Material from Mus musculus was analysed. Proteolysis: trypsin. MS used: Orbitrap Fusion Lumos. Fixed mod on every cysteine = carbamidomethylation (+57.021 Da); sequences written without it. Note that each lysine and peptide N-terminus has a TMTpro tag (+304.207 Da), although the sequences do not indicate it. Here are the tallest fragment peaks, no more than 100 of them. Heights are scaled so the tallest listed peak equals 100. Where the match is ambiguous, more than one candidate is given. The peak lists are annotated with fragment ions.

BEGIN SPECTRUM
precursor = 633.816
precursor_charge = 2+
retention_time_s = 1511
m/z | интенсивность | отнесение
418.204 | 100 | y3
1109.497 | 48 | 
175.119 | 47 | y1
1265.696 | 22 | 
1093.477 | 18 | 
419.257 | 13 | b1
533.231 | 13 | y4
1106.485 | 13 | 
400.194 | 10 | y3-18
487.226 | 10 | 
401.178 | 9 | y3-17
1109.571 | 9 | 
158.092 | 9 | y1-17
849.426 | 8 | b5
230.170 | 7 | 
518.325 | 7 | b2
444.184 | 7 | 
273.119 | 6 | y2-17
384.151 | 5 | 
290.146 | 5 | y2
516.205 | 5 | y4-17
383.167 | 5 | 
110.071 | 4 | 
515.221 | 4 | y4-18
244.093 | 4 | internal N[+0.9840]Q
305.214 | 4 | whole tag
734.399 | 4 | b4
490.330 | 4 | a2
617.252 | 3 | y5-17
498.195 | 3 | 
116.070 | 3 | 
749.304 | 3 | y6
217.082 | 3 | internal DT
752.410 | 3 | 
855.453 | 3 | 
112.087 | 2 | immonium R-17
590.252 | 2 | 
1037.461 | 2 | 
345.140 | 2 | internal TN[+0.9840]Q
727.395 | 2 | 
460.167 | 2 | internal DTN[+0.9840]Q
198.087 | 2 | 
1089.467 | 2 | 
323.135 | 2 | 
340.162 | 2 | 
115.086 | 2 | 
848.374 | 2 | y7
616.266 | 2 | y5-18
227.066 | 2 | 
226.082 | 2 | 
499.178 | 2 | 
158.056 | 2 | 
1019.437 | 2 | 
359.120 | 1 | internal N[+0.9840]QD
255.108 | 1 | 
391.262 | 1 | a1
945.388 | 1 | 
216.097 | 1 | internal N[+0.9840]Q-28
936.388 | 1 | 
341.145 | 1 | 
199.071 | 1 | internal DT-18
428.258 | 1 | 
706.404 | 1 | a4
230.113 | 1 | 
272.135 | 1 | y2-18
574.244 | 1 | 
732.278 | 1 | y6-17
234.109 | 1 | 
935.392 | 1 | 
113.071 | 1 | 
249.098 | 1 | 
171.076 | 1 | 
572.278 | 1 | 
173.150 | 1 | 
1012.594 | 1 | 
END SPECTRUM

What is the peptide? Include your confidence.
NVDTN[+0.9840]QDR
Estimated confidence: 99%

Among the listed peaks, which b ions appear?
b1, b2, b4 and b5.